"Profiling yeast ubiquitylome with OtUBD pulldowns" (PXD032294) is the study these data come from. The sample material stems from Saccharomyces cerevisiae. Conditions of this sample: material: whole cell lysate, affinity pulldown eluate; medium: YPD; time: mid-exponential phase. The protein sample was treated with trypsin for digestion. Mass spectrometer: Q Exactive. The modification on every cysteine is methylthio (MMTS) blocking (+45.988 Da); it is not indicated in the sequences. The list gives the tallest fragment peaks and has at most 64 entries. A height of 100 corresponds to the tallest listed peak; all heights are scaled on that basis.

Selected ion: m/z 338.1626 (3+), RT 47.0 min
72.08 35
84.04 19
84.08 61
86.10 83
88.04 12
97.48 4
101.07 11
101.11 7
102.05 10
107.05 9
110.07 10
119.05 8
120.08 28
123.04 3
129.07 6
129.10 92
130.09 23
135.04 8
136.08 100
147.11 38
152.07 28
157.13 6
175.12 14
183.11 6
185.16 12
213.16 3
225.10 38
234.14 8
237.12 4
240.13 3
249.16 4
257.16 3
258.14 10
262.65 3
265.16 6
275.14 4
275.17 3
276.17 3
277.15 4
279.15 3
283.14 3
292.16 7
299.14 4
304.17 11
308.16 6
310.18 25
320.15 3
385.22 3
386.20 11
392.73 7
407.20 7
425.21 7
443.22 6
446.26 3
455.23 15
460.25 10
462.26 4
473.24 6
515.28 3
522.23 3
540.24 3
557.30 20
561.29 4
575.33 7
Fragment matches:
| m/z | ion |
|---|---|
| 84.08 | K-NH3 immonium |
| 86.10 | L/I immonium |
| 88.04 | D immonium |
| 101.11 | K immonium |
| 110.07 | H immonium |
| 129.10 | y(1)-H2O+ |
| 130.09 | y(1)-NH3+ |
| 136.08 | Y immonium |
| 147.11 | y(1)+ |
| 225.10 | b(2)+ |
| 237.12 | y(3)++ |
| 292.16 | y(2)-H2O+ |
| 310.18 | y(2)+ |
| 407.20 | b(4)-H2O+ |
| 425.21 | b(4)+ |
| 455.23 | y(3)-H2O+ |
| 473.24 | y(3)+ |
| 522.23 | b(5)-H2O+ |
| 540.24 | b(5)+ |
Likeliest peptide: SHLSDYYK - 0.99
Modifications: none; Chemical formula: C46H65N11O15; Precursor mass error: -0.2 ppm; Share of listed intensity explained: 59%; Bonds covered: 5 of 7; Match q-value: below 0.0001; Neutral mass: 1011.466 Da; Order taken from the database: S1-H2, L3-S4